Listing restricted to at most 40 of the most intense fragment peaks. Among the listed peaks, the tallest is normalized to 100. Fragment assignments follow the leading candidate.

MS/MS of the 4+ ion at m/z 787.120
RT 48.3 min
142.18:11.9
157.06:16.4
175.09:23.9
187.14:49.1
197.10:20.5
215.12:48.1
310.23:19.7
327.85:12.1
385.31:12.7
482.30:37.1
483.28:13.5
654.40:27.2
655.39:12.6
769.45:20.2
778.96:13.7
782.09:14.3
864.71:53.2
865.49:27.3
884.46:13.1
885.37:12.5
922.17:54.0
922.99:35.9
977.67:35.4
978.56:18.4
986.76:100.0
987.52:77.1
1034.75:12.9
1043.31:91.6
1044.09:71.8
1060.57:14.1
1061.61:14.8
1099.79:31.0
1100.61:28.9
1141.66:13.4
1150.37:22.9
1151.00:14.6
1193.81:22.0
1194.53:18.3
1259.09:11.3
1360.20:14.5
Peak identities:
y1-H2O or y2(2+): 157.06
y1: 175.09
a2: 187.14
b2-H2O: 197.10
b2: 215.12
b3-H2O: 310.23
y6(2+): 327.85
y7(2+): 385.31
y4: 482.30
y4+i: 483.28
y6: 654.40
y6+i: 655.39
y7: 769.45
y15(2+): 778.96
y17(2+): 864.71
y8: 884.46
y18(2+): 922.17
y19-H2O(2+) or y28(3+): 977.67
y19(2+): 986.76
y20(2+): 1043.31
b10: 1061.61
y21(2+): 1099.79
y11 or y22-NH3(2+): 1141.66
y22(2+): 1150.37
y23(2+): 1193.81
Best match: LTLTSDESTLIEDGNGRSDGSLDDGDGIHR (0.99)
Cleavages seen: 14 of 29; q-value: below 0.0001; Source protein: Serine incorporator 1 (Serinc1, Q9QZI8); Taxon: Mus musculus; Residues the ladder does not order: L1-T2, L3-E7, G14-N15, G16-L22, G25-D26, G27-H29

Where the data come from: The specimen is from Mus musculus. Sample details: strain: Swiss; material: brain synaptic membrane fraction; time: postnatal day 15; extract: immunoprecipitation, on-bead tryptic digest. The peptides come from proteins digested with trypsin. Instrument: Orbitrap Fusion Lumos; fragmentation: HCD. Low-resolution MS/MS; allow 0.5 m/z on fragment masses.